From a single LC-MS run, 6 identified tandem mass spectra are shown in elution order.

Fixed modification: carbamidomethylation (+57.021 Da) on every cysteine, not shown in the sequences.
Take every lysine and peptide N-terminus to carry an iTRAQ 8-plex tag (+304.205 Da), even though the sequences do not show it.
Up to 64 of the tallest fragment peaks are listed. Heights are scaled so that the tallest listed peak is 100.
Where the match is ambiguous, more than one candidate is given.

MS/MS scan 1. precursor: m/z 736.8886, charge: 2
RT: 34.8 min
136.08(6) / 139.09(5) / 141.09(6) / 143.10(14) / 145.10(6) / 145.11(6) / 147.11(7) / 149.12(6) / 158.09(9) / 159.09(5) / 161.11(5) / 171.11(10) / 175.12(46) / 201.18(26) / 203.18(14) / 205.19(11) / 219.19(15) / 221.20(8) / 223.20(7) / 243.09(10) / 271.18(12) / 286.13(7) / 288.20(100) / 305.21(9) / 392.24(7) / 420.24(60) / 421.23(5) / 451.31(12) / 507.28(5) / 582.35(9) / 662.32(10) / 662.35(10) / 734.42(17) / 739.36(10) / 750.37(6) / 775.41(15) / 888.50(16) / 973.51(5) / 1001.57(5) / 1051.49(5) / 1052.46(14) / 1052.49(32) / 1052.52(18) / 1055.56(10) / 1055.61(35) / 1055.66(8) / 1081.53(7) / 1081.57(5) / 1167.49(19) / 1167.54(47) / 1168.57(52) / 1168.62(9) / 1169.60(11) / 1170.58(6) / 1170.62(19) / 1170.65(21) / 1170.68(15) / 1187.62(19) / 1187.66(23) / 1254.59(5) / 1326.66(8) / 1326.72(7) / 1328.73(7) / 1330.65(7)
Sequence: SMTDTLTMLR (0.90)
Precursor error: -3.7 ppm; Protein match: Actin interacting protein 3-like C-terminal domain-containing protein (KIAA1217, A0ABI7XN02); Organism: Felis catus; Observed mass: 1471.763 Da
Labelled peaks:
158.09 y1-NH3
175.12 y1
271.18 y2-NH3
288.20 y2
305.21 whole tag
392.24 b1
734.42 y6
739.36 b4
1081.53 y9

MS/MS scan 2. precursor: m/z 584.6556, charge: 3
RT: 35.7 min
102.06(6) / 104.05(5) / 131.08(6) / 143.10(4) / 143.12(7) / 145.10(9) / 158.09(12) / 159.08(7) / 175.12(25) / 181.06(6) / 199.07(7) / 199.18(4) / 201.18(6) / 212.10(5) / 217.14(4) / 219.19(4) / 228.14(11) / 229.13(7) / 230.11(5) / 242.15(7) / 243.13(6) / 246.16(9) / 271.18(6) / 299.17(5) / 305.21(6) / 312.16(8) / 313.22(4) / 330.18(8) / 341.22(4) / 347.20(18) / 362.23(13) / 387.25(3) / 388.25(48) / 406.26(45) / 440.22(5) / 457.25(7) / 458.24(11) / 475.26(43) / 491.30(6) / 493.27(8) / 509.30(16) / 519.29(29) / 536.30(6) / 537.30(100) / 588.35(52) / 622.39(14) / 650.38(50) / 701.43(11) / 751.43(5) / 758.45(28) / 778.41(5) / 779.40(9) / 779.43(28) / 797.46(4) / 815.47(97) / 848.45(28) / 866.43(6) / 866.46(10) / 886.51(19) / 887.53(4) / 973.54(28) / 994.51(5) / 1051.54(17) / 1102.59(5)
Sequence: TMLESAGGLIQTAR (0.99)
Precursor error: -6.0 ppm; Protein match: Talin 1 (TLN1, A0ABI7X3Y4); Organism: Felis catus; Observed mass: 1750.945 Da
Labelled peaks:
104.05 M immonium
131.08 internal SA-CO
158.09 y1-NH3
159.08 internal SA
175.12 y1
212.10 internal QT-H2O
228.14 internal GGL
229.13 y2-NH3
230.11 internal QT
242.15 internal IQ
243.13 internal LE
246.16 y2
299.17 internal AGGL
305.21 whole tag
330.18 y3-NH3
341.22 internal GGLI
347.20 y3
406.26 b1
457.25 y4-H2O
458.24 y4-NH3
475.26 y4
509.30 a2
519.29 b2-H2O
537.30 b2
588.35 y5
622.39 a3
650.38 b3
701.43 y6
751.43 a4
758.45 y7
779.43 b4
797.46 y8-H2O
815.47 y8
848.45 b5-H2O
866.46 b5
886.51 y9
973.54 y10
994.51 b7
1051.54 b8
1102.59 y11

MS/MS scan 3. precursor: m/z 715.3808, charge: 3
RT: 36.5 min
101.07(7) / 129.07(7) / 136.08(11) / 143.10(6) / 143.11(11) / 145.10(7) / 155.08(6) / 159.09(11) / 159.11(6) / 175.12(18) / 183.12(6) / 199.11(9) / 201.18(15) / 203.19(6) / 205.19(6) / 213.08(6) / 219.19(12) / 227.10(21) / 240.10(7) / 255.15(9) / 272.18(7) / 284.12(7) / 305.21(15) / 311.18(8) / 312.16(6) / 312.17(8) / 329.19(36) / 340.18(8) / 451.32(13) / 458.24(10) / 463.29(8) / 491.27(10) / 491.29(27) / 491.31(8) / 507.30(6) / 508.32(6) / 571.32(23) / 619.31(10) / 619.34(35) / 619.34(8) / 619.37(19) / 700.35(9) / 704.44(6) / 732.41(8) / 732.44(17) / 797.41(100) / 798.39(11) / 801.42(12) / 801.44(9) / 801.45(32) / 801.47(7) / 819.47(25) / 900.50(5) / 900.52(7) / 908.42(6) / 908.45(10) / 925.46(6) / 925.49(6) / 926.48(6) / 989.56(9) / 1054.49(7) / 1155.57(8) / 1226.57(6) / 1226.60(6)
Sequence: WQLSVATEQPELEGPR (0.99)
Precursor error: -0.5 ppm; Protein match: RNA helicase (DDX21, A0ABI7Y3M1); Organism: Felis catus; Observed mass: 2143.121 Da
Labelled peaks:
101.07 Q immonium
155.08 internal GP
159.09 W immonium
175.12 y1
199.11 internal PE-CO
227.10 internal PE
255.15 y2-NH3
272.18 y2
284.12 internal EGP
305.21 whole tag
312.17 y3-NH3
329.19 y3
458.24 y4
463.29 a1
491.29 b1
571.32 y5
619.34 b2
700.35 y6
704.44 a3
732.44 b3
797.41 y7
801.45 b4-H2O
819.47 b4
900.52 b5-H2O
908.45 y8-NH3
925.49 y8
989.56 b6
1155.57 y10
1226.60 y11

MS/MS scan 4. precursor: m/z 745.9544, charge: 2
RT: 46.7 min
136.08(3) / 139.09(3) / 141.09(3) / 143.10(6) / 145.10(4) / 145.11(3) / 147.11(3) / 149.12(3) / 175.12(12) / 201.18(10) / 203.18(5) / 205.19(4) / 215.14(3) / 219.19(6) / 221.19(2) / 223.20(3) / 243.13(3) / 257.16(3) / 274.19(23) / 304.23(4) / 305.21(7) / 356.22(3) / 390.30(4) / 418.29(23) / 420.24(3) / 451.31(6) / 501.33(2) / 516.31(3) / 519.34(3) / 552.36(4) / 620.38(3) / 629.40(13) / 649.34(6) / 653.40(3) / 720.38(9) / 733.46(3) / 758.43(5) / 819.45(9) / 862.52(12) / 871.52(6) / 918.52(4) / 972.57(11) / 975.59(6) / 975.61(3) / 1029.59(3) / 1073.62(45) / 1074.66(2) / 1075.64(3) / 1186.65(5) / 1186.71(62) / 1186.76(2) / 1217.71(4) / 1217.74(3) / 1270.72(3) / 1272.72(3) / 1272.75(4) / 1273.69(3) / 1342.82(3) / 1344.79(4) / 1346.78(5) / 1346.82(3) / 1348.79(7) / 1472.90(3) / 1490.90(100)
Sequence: LTTLELLEVR (0.99)
Precursor error: -5.4 ppm; Protein match: Spectrin beta chain (SPTBN1, A0ABI7VQT8); Organism: Felis catus; Observed mass: 1489.894 Da
Labelled peaks:
175.12 y1
257.16 y2-NH3
274.19 y2
356.22 internal LEL
390.30 a1
418.29 b1
501.33 b2-H2O
516.31 y4
519.34 b2
620.38 b3
629.40 y5
758.43 y6
862.52 b5
871.52 y7
972.57 y8
975.61 b6
1073.62 y9
1217.74 b8
1490.90 precursor

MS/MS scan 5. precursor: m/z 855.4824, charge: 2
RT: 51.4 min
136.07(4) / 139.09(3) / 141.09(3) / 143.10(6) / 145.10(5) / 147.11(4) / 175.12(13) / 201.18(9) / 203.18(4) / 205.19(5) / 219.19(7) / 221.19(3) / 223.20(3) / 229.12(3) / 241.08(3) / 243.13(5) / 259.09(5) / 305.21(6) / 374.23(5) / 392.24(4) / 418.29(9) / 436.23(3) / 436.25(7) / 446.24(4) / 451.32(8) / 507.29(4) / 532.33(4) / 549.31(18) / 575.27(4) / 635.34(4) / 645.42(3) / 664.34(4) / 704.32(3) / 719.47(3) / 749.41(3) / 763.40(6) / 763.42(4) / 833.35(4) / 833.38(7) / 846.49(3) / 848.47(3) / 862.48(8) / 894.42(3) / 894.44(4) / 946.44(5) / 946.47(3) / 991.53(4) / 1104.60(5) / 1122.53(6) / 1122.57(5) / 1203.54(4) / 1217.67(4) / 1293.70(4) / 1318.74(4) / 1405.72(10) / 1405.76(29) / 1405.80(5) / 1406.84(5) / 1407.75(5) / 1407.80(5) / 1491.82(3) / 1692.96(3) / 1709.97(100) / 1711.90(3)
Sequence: STLLELFGQIER (0.90)
Precursor error: -9.6 ppm; Protein match: WD repeat-containing protein 37 (WDR37, A0ABI7YR18); Organism: Felis catus; Observed mass: 1708.950 Da
Labelled peaks:
175.12 y1
392.24 b1
719.47 b4
749.41 y6
846.49 precursor-H2O++
862.48 y7
991.53 y8
1104.60 y9
1217.67 y10
1318.74 y11
1406.84 b10
1709.97 precursor

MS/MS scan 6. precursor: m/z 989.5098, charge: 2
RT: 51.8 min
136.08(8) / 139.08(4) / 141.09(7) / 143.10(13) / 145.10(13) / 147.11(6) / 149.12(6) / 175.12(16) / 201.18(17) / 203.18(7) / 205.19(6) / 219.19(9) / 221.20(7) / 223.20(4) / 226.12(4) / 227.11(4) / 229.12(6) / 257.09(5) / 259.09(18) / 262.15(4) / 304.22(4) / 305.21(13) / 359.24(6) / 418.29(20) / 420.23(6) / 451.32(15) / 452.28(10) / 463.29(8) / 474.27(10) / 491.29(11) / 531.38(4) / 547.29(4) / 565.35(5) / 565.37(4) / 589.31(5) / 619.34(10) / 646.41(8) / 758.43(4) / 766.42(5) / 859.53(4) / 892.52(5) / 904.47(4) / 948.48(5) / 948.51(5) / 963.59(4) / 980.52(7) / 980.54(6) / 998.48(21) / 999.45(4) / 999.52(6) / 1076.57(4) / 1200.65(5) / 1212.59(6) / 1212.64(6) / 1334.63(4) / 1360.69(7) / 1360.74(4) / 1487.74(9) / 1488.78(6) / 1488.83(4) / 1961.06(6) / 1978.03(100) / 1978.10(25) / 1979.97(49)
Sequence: WQFTLPMMSTLYR (0.90)
Precursor error: -5.5 ppm; Protein match: MPN domain-containing protein (PRPF8, A0ABI8AJX8); Organism: Felis catus; Observed mass: 1977.005 Da
Labelled peaks:
136.08 Y immonium
175.12 y1
305.21 whole tag
463.29 a1
491.29 b1
547.29 y9-H2O++
619.34 b2
766.42 b3
980.52 precursor-H2O++
980.54 b5
998.48 y8
1212.59 y10
1487.74 y12
1978.03 precursor

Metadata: The analysed material came from Felis catus. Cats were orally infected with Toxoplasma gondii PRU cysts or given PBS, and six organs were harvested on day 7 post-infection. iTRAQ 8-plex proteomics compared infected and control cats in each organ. Protein cleavage by trypsin. Data were collected on TripleTOF 5600.